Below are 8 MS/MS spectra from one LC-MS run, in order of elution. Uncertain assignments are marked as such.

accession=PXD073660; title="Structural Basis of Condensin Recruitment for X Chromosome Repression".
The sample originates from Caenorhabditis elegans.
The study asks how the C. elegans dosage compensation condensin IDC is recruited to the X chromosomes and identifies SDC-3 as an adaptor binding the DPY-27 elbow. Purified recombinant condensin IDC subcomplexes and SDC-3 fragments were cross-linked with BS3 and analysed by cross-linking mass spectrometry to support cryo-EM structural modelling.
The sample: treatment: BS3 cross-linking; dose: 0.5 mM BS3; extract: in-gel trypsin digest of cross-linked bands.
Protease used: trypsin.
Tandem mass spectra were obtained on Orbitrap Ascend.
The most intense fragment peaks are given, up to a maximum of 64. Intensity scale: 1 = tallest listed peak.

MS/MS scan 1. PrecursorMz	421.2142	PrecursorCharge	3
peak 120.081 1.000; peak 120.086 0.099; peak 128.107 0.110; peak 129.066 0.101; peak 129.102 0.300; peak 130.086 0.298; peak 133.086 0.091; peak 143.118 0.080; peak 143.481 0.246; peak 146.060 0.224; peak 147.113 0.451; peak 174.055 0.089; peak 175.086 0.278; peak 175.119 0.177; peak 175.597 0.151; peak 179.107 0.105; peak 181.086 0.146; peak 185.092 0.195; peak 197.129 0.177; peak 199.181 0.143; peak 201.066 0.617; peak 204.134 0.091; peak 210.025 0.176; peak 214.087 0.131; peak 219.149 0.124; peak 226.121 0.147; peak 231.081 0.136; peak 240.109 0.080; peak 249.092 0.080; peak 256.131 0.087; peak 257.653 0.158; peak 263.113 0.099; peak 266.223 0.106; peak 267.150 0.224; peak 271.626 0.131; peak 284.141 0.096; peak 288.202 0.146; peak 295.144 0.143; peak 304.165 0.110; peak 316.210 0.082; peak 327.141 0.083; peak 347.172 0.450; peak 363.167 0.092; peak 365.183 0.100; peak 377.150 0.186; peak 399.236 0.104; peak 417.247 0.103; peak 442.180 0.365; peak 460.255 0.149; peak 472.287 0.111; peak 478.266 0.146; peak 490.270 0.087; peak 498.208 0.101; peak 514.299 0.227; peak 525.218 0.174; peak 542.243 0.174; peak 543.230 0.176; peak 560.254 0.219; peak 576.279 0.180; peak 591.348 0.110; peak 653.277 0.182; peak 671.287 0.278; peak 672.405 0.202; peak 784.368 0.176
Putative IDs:
1) FFM[Oxidation]TQIIW[Dioxidation]K [90%]
Share of listed intensity explained: 42% | Bonds covered: 7 of 8 | Protein: Zinc finger protein sdc-3 (sdc-3, P34706)
Peak annotations: {"120.081": "Imm-F", "147.113": "y1", "347.172": "y2-H2O", "442.180": "b3", "129.102": "y1-H2O", "130.086": "y1-NH3", "671.287": "b5", "267.150": "a2", "377.150": "M[Oxidation]TQ internal", "653.277": "b5-H2O", "543.230": "b4", "784.368": "b6", "525.218": "b4-H2O", "460.255": "y3-H2O", "478.266": "y3", "295.144": "b2", "591.348": "y4", "365.183": "y2"}

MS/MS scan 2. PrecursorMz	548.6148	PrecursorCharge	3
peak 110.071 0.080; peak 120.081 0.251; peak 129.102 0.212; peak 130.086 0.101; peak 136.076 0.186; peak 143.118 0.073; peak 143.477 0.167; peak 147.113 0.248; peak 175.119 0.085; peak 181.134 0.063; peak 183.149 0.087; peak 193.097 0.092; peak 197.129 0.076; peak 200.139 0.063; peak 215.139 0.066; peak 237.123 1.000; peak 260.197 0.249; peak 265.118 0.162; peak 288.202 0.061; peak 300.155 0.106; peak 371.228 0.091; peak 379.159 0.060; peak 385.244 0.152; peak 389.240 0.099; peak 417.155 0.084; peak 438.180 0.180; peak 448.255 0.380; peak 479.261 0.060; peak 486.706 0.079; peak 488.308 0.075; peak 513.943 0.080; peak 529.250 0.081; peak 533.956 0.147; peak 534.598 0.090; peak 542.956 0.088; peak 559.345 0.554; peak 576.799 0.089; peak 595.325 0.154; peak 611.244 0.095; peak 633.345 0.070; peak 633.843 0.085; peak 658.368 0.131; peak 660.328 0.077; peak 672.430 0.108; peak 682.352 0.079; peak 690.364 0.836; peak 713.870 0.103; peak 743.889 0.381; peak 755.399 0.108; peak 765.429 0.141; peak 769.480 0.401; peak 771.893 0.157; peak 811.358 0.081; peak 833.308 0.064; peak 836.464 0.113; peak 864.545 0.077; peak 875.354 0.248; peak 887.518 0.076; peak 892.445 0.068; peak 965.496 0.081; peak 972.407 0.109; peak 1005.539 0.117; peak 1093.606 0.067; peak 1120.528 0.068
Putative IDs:
1) TYNIM[Oxidation]VDPIAVEIK and a sodium ion in place of a proton (+21.982 Da), position not fixed by the fragments [90%]
Protein: Chromosome condensation protein dpy-27 (dpy-27, P48996)
Peak annotations: {"237.123": "a2", "690.364": "y12²⁺", "559.345": "y5", "769.480": "y7", "260.197": "y2", "875.354": "b7", "147.113": "y1", "129.102": "y1-H2O", "136.076": "Imm-Y", "265.118": "b2", "771.893": "y13²⁺", "385.244": "y7²⁺", "658.368": "y12-CH4SO²⁺", "972.407": "b8", "672.430": "y6", "300.155": "AVE internal", "130.086": "y1-NH3", "389.240": "y3", "371.228": "y3-H2O", "576.799": "y10²⁺", "633.843": "y11²⁺+i", "811.358": "b7-CH4SO", "488.308": "y4", "633.345": "y11²⁺", "379.159": "b3"}

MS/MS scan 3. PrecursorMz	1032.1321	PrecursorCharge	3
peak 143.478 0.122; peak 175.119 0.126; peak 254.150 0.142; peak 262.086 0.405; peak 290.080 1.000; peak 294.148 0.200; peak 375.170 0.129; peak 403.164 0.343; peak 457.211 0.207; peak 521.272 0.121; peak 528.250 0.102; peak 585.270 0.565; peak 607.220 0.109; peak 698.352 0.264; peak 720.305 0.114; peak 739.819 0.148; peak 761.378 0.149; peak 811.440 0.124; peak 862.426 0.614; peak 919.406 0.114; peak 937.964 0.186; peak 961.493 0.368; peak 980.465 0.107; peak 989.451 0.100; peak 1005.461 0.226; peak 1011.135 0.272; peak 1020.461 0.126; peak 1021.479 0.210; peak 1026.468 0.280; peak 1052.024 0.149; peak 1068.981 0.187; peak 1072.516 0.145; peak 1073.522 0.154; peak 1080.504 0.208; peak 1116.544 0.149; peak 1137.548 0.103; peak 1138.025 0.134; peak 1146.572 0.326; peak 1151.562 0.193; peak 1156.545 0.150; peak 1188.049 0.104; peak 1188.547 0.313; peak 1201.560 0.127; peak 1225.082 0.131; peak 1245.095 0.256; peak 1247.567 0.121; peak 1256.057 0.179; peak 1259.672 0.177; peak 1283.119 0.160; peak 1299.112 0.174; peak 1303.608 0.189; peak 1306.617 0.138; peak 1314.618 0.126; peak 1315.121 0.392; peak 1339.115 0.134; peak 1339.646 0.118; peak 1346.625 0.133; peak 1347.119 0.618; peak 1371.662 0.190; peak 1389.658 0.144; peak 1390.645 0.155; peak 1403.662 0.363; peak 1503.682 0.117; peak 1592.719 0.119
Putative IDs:
1) C[Carbamidomethyl]EIGM[Oxidation]LTDGDRDVLNSTENMLLGAYM[Dioxidation]K [20%]
2) C[Carbamidomethyl]EIGM[Oxidation]LTDGDRDVLNSTENM[Dioxidation]LLGAYMK [15%]
Peak annotations (top candidate): {"290.080": "b2", "262.086": "a2", "403.164": "b3", "1073.522": "y9+i", "739.819": "b13²⁺", "1072.516": "y9", "1346.625": "y24²⁺", "375.170": "a3", "1201.560": "y10", "1314.618": "y24-CH4SO²⁺", "1247.567": "b22²⁺", "1503.682": "y13", "720.305": "b6", "607.220": "b5", "1188.049": "y21²⁺", "528.250": "y9-NH3²⁺"}

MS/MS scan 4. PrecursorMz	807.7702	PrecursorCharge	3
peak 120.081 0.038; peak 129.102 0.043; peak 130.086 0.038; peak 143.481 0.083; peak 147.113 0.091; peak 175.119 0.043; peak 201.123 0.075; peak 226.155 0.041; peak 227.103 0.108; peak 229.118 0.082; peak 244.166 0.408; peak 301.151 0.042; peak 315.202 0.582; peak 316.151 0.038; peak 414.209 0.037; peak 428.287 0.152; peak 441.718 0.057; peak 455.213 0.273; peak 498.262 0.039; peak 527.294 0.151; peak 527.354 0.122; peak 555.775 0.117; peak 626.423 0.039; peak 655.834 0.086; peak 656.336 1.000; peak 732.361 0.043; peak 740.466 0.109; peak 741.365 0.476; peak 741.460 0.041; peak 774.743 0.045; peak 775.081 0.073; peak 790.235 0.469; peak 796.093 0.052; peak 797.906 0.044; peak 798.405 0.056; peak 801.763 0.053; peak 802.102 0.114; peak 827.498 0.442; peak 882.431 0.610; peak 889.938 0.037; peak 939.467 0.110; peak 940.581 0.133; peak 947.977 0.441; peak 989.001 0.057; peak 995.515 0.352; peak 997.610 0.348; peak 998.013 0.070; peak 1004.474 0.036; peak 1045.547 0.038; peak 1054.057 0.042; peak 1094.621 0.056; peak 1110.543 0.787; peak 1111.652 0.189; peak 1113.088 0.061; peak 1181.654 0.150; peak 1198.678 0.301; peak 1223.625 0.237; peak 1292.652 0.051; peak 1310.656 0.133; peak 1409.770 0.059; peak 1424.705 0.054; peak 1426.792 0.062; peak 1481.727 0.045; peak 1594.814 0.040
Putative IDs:
1) RAE[Carbamidomethyl]IEPEIDLSNGLSNVVIAPK [45%]
2) [Carbamidomethyl]-RAEIEPEIDLSNGLSNVVIAPK [10%]
Peak annotations (top candidate): {"656.336": "b5", "1110.543": "b9", "882.431": "b7", "315.202": "y3", "741.365": "b13²⁺", "827.498": "y8", "947.977": "b17²⁺", "244.166": "y2", "995.515": "b8", "997.610": "y10", "1198.678": "y12", "455.213": "PEID internal", "1223.625": "b10", "1111.652": "y11", "428.287": "y4", "527.294": "b4", "1181.654": "y12-NH3", "1310.656": "b11", "940.581": "y9", "527.354": "y5", "555.775": "b9²⁺", "802.102": "prec-NH3³⁺", "939.467": "b17-NH3²⁺", "740.466": "y7", "227.103": "EP internal", "147.113": "y1", "655.834": "b11²⁺", "229.118": "ID internal", "201.123": "LS internal", "1426.792": "y14", "1409.770": "y14-NH3", "989.001": "b18-NH3²⁺", "441.718": "b7²⁺", "798.405": "b14²⁺+i", "1094.621": "y11-NH3", "1424.705": "b12", "801.763": "prec-H2O³⁺", "1292.652": "b11-H2O", "1481.727": "b13", "797.906": "b14²⁺", "129.102": "y1-H2O", "732.361": "b13-H2O²⁺", "1054.057": "b19²⁺", "301.151": "SNV internal", "226.155": "y2-H2O", "1594.814": "b14", "626.423": "y6", "498.262": "b8²⁺", "1045.547": "b19-NH3²⁺", "130.086": "y1-NH3", "316.151": "DLS internal", "889.938": "b16-NH3²⁺", "414.209": "b3"}

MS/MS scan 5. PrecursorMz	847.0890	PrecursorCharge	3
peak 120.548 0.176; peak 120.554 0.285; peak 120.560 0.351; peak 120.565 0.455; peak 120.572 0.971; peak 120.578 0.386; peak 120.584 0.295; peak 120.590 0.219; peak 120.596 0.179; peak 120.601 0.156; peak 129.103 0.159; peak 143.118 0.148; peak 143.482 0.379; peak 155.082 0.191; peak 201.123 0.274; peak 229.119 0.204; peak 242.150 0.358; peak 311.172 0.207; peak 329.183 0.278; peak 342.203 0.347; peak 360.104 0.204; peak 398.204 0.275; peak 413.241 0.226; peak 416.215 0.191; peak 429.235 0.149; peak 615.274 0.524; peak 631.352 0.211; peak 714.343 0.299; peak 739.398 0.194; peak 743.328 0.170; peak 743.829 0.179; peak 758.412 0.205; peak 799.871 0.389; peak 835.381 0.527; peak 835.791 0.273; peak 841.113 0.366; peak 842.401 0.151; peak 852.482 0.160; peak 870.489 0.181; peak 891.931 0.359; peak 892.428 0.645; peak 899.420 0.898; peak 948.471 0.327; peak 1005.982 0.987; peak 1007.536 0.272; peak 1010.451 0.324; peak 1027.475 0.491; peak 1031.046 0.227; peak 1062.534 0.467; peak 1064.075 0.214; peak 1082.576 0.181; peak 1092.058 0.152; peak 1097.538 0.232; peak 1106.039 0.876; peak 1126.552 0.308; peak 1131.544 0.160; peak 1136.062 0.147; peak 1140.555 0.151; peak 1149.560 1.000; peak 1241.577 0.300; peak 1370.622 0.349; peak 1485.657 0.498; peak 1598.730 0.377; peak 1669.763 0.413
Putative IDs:
1) AGLSSIDLLALDEDVQGQVS[Formyl]ESHK [45%]
2) AGLSSIDLLALDEDVQGQVSES[Formyl]HK [45%]
Protein: Zinc finger protein sdc-3 (sdc-3, P34706)
Peak annotations (top candidate): {"1149.560": "y21²⁺", "1005.982": "y18²⁺", "899.420": "y8", "1106.039": "y20²⁺", "892.428": "y16²⁺+i", "835.381": "y15²⁺", "615.274": "y5", "1485.657": "y13", "1027.475": "y9", "1062.534": "y19²⁺", "1669.763": "y15", "799.871": "y14²⁺", "1598.730": "y14", "891.931": "y16²⁺", "242.150": "b3", "1370.622": "y12", "342.203": "IDL internal", "948.471": "y17²⁺", "1010.451": "y9-NH3", "1126.552": "y10", "1241.577": "y11", "714.343": "y6", "329.183": "b4", "398.204": "b5-H2O", "201.123": "LS internal", "1097.538": "y20-NH3²⁺", "413.241": "DLLA internal", "311.172": "b4-H2O", "229.119": "ID internal", "360.104": "DED internal", "739.398": "b8-H2O", "416.215": "b5", "870.489": "b9", "743.829": "y13²⁺+i", "743.328": "y13²⁺", "852.482": "b9-H2O", "129.103": "y1-H2O", "842.401": "y7", "1140.555": "y21-H2O²⁺", "429.235": "SIDL internal"}

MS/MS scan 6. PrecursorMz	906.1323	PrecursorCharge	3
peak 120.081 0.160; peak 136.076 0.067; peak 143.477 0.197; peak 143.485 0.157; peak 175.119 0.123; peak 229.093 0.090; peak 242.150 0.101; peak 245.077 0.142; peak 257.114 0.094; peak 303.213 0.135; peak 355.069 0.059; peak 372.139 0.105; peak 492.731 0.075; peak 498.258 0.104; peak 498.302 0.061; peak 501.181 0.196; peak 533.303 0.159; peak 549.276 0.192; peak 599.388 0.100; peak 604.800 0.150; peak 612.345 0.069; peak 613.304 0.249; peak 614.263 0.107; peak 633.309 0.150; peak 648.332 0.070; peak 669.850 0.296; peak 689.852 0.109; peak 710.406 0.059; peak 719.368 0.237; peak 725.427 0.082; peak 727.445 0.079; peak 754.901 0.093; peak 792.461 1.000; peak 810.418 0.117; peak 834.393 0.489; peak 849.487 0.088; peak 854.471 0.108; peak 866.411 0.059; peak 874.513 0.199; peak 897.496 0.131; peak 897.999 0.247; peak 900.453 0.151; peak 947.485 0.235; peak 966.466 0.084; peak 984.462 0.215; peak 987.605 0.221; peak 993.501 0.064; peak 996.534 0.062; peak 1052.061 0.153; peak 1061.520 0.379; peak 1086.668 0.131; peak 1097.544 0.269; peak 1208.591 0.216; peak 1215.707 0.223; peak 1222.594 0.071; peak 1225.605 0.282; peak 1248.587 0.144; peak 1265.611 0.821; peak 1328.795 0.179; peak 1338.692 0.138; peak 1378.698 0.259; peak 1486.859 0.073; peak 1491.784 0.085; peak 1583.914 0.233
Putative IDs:
1) [Formyl]-EVDEINKQLQLLGFNIDADTEKR [85%]
Share of listed intensity explained: 62% | Bonds covered: 18 of 22 | Protein: Mitotic chromosome and X-chromosome-associated protein mix-1 (mix-1, Q09591)
Peak annotations: {"1265.611": "y11", "834.393": "y7", "1061.520": "y9", "669.850": "b11²⁺", "1225.605": "b10", "1097.544": "b9", "1378.698": "y12", "613.304": "b10²⁺", "719.368": "y6", "947.485": "y8", "1208.591": "y10", "984.462": "b8", "501.181": "b4", "549.276": "b9²⁺", "120.081": "Imm-F", "533.303": "y4", "1052.061": "y18²⁺", "900.453": "prec-NH3³⁺", "604.800": "y10²⁺", "633.309": "y11²⁺", "1248.587": "y11-NH3", "245.077": "DE internal", "1338.692": "b11", "303.213": "y2", "175.119": "y1", "810.418": "y14²⁺", "689.852": "y12²⁺", "614.263": "b5", "372.139": "b3", "242.150": "QL internal", "257.114": "b2", "754.901": "b13²⁺", "1491.784": "y13", "492.731": "b8²⁺", "648.332": "y5", "498.302": "KQLQ internal"}

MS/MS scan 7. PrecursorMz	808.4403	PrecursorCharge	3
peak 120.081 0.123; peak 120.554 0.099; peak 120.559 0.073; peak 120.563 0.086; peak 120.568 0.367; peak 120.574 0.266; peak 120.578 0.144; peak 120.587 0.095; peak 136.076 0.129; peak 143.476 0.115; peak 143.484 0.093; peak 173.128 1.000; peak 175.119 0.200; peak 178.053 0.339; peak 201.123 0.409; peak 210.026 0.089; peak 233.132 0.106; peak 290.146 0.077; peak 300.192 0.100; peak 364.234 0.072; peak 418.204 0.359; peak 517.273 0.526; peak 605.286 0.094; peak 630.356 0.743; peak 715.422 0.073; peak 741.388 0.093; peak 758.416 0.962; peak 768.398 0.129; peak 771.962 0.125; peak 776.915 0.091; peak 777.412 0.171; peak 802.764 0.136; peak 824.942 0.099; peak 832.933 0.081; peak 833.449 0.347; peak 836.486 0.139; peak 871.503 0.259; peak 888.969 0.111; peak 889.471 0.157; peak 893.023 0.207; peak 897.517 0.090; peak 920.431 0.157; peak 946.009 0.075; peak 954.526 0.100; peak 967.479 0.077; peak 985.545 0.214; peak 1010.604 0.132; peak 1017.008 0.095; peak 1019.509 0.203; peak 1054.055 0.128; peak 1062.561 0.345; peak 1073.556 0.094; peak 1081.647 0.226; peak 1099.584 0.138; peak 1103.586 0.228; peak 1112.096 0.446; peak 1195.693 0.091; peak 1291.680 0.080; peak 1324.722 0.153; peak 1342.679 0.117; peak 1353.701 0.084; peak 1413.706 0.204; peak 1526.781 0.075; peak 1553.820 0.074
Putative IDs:
1) SIVSFLLHIANENNLQIVQDR [99%]
Share of listed intensity explained: 70% | Bonds covered: 16 of 20 | Protein: Condensin complex subunit dpy-26 (dpy-26, G5EGE9)
Peak annotations: {"173.128": "a2", "758.416": "y6", "630.356": "y5", "517.273": "y4", "1112.096": "y19²⁺", "201.123": "b2", "418.204": "y3", "833.449": "b15²⁺", "1062.561": "y18²⁺", "871.503": "y7", "1103.586": "y19-NH3²⁺", "1081.647": "b10", "985.545": "y8", "1413.706": "y12", "175.119": "y1", "777.412": "b14²⁺+i", "889.471": "y15²⁺+i", "1324.722": "b12", "1099.584": "y9", "802.764": "prec-NH3³⁺", "1010.604": "b9", "768.398": "b14-NH3²⁺", "1054.055": "y18-NH3²⁺", "120.081": "Imm-F", "1342.679": "y11", "888.969": "y15²⁺", "300.192": "b3", "824.942": "b15-NH3²⁺", "741.388": "y6-NH3", "776.915": "b14²⁺", "1195.693": "b11", "897.517": "b8", "290.146": "y2", "1526.781": "y13", "364.234": "LLH internal"}

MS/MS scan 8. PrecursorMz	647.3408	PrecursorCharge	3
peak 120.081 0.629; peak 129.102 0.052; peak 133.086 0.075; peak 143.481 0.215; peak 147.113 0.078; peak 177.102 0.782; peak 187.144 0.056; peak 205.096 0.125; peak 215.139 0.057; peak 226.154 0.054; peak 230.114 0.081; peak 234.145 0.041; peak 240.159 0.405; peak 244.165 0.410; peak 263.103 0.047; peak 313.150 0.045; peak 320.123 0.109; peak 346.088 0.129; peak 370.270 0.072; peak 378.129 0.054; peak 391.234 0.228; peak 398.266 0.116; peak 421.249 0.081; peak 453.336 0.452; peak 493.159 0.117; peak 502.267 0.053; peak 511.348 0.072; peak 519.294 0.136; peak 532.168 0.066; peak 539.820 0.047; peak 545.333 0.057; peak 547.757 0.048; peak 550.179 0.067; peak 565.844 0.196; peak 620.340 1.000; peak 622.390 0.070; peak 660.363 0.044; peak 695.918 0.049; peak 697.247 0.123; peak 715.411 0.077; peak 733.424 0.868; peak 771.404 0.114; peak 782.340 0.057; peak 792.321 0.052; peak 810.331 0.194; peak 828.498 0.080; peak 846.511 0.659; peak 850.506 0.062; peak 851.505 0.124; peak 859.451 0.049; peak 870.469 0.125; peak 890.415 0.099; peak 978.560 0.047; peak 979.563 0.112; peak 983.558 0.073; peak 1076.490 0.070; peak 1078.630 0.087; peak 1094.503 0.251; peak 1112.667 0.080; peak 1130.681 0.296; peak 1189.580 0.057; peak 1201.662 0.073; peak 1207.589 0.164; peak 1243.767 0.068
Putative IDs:
1) GFDDDFIKLLT[Formyl]QFPKK [15%]
2) GFDDDFIK[Formyl]LLTQFPKK [10%]
Peak annotations (top candidate): {"177.102": "a2", "120.081": "Imm-F", "1130.681": "y9", "565.844": "y9²⁺", "810.331": "b7", "346.088": "DDD internal", "205.096": "b2", "697.247": "b6", "320.123": "b3", "1112.667": "y9-H2O", "147.113": "y1", "622.390": "y10²⁺", "1243.767": "y10", "550.179": "b5", "532.168": "b5-H2O", "378.129": "FDD internal", "792.321": "b7-H2O", "129.102": "y1-H2O", "859.451": "y14-H2O²⁺", "695.918": "y11²⁺"}